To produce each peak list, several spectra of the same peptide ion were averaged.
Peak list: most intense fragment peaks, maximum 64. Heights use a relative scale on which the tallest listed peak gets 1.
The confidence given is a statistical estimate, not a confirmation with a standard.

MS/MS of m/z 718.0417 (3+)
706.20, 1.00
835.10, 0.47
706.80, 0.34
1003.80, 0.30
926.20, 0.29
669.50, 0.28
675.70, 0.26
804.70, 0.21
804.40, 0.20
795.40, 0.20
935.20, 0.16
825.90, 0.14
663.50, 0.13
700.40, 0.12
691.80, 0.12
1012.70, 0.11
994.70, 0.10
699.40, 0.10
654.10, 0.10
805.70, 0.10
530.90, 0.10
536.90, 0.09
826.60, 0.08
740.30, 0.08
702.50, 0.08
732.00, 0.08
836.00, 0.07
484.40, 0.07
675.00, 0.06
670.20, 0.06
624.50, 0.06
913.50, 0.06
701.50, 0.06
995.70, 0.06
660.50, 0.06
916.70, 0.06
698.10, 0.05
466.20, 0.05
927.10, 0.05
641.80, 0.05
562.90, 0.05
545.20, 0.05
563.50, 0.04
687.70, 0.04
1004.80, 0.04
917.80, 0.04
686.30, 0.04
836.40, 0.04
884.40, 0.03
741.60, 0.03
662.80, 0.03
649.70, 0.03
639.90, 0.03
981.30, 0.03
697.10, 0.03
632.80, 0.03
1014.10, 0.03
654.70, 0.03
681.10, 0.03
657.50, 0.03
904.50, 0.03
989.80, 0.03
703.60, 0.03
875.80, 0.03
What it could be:
1) ESAAADKRPTVRPSSDVTHK (prob. 99%)
PTMs: none
Calculated mass: 2151.1032 Da
Ions assigned:
b16 2+ 835.10
b19 2+ 1003.80
y14 2+ 804.70
b18 2+ 935.20
b16-H2O 2+ 825.90
b19-H2O 2+ 994.70
y14 3+ 536.90
y13 2+ 740.30
y4 484.40
b6 545.20
y6 686.30

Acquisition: The analysed material came from Rattus norvegicus. MS/MS fragmentation: CID. Fragment m/z values are accurate only to about 0.5.